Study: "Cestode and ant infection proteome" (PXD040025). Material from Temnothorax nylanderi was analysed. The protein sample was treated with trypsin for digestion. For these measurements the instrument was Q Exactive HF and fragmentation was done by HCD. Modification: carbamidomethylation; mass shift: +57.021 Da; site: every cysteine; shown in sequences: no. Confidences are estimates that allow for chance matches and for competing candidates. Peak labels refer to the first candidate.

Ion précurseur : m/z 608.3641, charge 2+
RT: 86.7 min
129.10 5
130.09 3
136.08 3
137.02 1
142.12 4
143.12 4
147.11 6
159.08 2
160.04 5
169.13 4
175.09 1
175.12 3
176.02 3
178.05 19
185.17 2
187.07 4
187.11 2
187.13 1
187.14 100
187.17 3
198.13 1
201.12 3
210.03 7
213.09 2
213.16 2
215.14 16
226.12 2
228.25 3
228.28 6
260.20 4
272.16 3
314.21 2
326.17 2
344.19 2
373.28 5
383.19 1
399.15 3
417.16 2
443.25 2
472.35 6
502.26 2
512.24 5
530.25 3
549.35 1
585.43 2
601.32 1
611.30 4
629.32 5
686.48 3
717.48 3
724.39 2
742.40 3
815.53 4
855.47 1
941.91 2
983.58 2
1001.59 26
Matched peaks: 147.11 = y1; 260.20 = y2; 373.28 = y3; 472.35 = y4; 585.43 = y5; 686.48 = y6; 815.53 = y7; 1001.59 = y9; 215.14 = b2; 272.16 = b3; 530.25 = b5; 129.10 = y1-H2O; 130.09 = y1-NH3; 983.58 = y9-H2O; 383.19 = b4-H2O; 512.24 = b5-H2O; 187.14 = a2; 159.08 = internal GE-CO; 185.17 = internal IV-CO; 187.07 = internal GE; 213.16 = internal IV; 314.21 = internal TIV; 326.17 = internal ETI-H2O; 344.19 = internal ETI; 417.16 = internal GEET; 443.25 = internal ETIV
Peptide matches:
1. TIGEETIVLLK | 0.99
PTMs: none
Elemental formula: C55H98N12O18
Precursor error: +1.2 ppm
Order taken from the database: T1-I2